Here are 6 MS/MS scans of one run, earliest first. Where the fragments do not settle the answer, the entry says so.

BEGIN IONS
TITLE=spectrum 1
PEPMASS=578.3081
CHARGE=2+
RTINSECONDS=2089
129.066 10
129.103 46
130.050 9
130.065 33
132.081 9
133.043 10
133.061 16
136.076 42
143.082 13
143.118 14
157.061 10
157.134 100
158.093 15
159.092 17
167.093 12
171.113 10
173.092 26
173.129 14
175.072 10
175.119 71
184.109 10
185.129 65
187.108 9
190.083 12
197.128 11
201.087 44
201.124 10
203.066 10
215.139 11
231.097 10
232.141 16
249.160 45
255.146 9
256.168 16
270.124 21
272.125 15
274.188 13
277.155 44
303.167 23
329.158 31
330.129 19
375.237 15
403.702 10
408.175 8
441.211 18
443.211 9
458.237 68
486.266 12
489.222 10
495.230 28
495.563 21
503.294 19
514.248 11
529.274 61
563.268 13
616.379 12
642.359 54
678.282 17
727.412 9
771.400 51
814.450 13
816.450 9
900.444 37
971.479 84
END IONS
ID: AIAEELAPE(cam)R 0.75
Annotation: y1 +R (175.119) | y3 +PE(cam) (458.237) | y4 +A (529.274) | y5 +L (642.359) | y6 +E (771.400) | y7 +E (900.444) | y8 +A (971.479) | b2 +AI (185.129) | b3 +A (256.168) | b5 +EE (514.248) | y1-NH3 (158.093) | y3-NH3 (441.211) | a2 (157.134) | internal-AE-CO (173.092) | internal-AE (201.087) | internal-AEE (330.129) | internal-IAEE (443.211)

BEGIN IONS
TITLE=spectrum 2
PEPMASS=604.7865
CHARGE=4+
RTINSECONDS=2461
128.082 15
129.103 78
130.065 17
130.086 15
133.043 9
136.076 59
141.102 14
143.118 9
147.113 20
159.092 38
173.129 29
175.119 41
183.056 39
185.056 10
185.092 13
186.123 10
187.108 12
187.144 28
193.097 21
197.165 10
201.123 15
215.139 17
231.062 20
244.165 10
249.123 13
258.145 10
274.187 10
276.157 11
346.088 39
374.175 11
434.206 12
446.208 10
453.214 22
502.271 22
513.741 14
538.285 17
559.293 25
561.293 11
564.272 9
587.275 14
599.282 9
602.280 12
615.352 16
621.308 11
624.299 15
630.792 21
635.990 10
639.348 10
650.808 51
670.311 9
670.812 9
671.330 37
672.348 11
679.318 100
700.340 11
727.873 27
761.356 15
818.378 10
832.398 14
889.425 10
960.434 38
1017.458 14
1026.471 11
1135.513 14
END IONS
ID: not identified

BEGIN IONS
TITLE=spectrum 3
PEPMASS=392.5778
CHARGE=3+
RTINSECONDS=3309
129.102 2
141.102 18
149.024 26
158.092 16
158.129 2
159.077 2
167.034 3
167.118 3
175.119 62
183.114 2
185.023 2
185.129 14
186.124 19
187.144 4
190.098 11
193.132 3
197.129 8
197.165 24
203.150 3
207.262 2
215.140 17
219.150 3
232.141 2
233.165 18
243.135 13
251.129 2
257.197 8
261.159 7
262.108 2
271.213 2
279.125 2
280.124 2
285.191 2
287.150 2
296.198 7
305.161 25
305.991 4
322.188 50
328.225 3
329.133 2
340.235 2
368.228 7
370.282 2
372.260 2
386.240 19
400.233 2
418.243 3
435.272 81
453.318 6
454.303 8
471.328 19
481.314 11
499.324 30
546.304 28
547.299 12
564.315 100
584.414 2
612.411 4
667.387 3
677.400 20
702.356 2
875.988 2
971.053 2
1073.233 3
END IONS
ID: (cam)-KVTILELFR 0.65; alternatively K(cam)VTILELFR 0.25
Annotation under the best match: y1 +R (175.119) | y2 +F (322.188) | y3 +L (435.272) | y4 +E (564.315) | y5 +L (677.400) | b1 +(cam)-K (186.124) | b2 +V (285.191) | b3 +T (386.240) | b4 +I (499.324) | b5 +L (612.411) | y1-NH3 (158.092) | y2-NH3 (305.161) | y3-NH3 (418.243) | y4-H2O (546.304) | b3-H2O (368.228) | b4-H2O (481.314) | a1 (158.129) | a2 (257.197) | a4 (471.328) | a5 (584.414) | internal-TI-CO (187.144) | internal-TI-H2O (197.129) | internal-TI (215.140) | internal-LF-CO (233.165) | internal-LE (243.135) | internal-LF (261.159) | internal-TIL (328.225)

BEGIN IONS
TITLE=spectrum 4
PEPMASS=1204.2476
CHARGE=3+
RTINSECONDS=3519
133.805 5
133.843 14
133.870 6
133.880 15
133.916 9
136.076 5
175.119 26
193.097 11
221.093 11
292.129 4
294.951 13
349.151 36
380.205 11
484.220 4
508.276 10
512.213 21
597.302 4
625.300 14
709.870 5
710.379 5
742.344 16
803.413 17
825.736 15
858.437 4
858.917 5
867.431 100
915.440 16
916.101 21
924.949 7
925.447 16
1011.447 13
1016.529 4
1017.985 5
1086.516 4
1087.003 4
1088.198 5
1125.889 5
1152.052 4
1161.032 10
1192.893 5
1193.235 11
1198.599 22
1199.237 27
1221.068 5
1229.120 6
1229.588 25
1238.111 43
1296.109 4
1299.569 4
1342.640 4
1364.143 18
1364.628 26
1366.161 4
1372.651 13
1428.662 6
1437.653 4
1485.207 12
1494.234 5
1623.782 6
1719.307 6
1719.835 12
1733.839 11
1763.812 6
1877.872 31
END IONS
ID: GYQYLLEPGDFRHWN(deam)EWGAFQPQMQSLRR 0.90
Annotation: y1 +R (175.119) | y8++ (508.276) | y12++ (709.870) | y14 +EW (1733.839) | y15++ +N(deam) (924.949) | y16++ +W (1017.985) | y17++ +H (1086.516) | y19++ +FR (1238.111) | y22++ +PGD (1372.651) | y26+++ (1088.198) | b2 +GY (221.093) | b3 +Q (349.151) | b4 +Y (512.213) | b5 +L (625.300) | b7 +LE (867.431) | b15 (1877.872) | b19++ (1161.032) | y14-H2O++ (858.437) | y14-NH3++ (858.917) | y19-NH3++ (1229.588) | y22-NH3++ (1364.143) | y23-NH3++ (1428.662) | y24-NH3++ (1485.207) | a2 (193.097) | a4 (484.220) | a5 (597.302) | internal-YQ (292.129) | immonium Y (136.076)

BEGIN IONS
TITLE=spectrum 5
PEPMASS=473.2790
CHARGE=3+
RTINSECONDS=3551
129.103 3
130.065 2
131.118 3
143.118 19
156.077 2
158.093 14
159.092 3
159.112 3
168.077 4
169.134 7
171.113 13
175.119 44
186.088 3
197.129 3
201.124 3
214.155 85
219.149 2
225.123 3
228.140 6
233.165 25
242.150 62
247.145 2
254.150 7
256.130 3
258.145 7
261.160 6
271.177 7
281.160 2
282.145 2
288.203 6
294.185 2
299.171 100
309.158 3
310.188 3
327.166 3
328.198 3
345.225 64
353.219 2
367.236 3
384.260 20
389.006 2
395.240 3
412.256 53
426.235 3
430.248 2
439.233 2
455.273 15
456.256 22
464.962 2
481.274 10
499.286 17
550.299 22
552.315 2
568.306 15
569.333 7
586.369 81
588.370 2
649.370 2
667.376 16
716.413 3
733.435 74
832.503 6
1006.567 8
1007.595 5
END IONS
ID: (cam)-ALGISSVFLQGLR 0.75
Annotation: y1 +R (175.119) | y2 +L (288.203) | y3 +G (345.225) | y5 +LQ (586.369) | y6 +F (733.435) | y7 +V (832.503) | y9 +SS (1006.567) | b2 +(cam)-AL (242.150) | b3 +G (299.171) | b4 +I (412.256) | b5 +S (499.286) | y1-NH3 (158.093) | y3-NH3 (328.198) | y4-H2O (455.273) | y4-NH3 (456.256) | y6-NH3 (716.413) | b3-H2O (281.160) | b5-H2O (481.274) | b6-H2O (568.306) | b7-H2O (667.376) | a2 (214.155) | a3 (271.177) | a4 (384.260) | internal-LG-CO (143.118) | internal-LG (171.113) | internal-QG (186.088) | internal-IS (201.124) | internal-VF-CO (219.149) | internal-FL-CO (233.165) | internal-VF (247.145) | internal-GIS (258.145) | internal-FL (261.160)

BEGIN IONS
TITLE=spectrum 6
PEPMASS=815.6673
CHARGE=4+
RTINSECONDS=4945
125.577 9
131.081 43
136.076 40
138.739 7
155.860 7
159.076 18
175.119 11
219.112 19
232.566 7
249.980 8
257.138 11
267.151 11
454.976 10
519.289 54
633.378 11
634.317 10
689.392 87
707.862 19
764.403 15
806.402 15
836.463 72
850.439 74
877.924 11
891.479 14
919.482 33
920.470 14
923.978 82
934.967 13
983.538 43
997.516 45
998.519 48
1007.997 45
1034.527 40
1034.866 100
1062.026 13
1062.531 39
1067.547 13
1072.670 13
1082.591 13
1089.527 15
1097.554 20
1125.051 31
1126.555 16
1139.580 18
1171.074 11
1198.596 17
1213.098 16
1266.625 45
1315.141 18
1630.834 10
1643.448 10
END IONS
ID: not identified

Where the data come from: Organism(s): Homo sapiens. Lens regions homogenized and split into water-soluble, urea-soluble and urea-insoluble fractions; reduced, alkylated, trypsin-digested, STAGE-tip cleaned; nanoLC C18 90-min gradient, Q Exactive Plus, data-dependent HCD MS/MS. Sample details: material: lens fiber cells; extract: urea-insoluble fraction; lens region: inner nucleus. Enzyme: trypsin. Ions fragmented via HCD.